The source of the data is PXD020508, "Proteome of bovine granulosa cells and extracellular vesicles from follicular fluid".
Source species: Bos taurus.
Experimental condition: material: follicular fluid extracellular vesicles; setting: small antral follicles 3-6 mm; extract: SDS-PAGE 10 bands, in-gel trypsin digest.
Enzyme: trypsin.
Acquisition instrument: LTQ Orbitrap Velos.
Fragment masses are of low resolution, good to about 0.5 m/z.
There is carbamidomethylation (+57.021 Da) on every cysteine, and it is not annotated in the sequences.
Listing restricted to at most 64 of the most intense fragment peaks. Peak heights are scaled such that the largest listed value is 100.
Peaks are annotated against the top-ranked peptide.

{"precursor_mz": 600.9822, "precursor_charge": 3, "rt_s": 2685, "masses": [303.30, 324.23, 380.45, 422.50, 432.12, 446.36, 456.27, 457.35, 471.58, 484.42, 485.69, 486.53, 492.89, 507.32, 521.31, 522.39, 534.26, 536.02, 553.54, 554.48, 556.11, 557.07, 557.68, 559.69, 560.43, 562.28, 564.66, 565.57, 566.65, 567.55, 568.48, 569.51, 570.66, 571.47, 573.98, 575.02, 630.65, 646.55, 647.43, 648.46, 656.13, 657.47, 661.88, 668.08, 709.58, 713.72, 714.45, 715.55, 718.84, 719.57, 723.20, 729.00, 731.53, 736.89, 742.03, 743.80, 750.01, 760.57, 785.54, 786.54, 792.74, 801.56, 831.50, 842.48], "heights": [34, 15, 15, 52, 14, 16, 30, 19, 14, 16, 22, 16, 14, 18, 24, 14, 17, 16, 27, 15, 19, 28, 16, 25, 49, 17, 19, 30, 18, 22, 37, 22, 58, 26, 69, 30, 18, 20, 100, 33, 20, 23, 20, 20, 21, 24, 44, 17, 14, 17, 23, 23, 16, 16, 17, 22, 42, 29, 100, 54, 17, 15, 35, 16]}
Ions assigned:
303.30,y2 +QR
560.43,y4 +KE
647.43,y5 +S
760.57,y6 +I
831.50,y7 +A
456.27,b3 +RLW
714.45,b5 +EE
842.48,b6 +Q
521.31,b8++ +QA
750.01,b12++
648.46,y5 13C
715.55,b5 13C
Matches:
1. RLWEEQQAISKEQR (0.99)
Modifications: none; Elemental formula: C77H125N25O25; Monoisotopic mass: 1799.9278 Da; Share of listed intensity explained: 27%; Bonds covered: 8 of 13; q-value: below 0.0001; From protein: Glucosidase 2 subunit beta (PRKCSH, Q28034); Location: 195-208; Protein's organism: Bos taurus; Neutral mass: 1799.925 Da